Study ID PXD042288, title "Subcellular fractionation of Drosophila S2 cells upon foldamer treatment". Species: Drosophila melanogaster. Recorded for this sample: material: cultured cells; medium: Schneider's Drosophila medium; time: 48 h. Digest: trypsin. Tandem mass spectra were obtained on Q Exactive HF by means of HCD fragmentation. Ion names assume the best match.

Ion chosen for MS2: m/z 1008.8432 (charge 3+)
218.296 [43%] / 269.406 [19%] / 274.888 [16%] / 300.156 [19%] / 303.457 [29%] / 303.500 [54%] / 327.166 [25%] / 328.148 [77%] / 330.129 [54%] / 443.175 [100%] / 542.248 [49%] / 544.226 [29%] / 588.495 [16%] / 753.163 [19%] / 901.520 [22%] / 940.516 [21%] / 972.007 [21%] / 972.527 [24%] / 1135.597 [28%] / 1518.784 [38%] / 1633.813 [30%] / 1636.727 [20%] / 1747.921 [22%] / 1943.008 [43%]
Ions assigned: 901.52 = y8, 1518.78 = y14, 1633.81 = y15 +D, 1943.01 = y18 +PVL, 972.01 = y18++, 328.15 = b3 +(ac)-ADV, 443.18 = b4 +D, 542.25 = b5 +V, 300.16 = a3, 327.17 = internal PSAA, 330.13 = internal DVD
Best hit: (ac)-ADVDVDVPSAAPVLDGAM(ox)DINTALQEVLK (confidence 90%)
Mods: acetylation on the N-terminus and oxidation on M18
Monoisotopic mass: 3023.5009 Da
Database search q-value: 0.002
Measured neutral mass: 3023.508 Da
Residues whose order the peaks leave open: A1-V3, D6-A11, P12-L14, G16-N21, T22-K29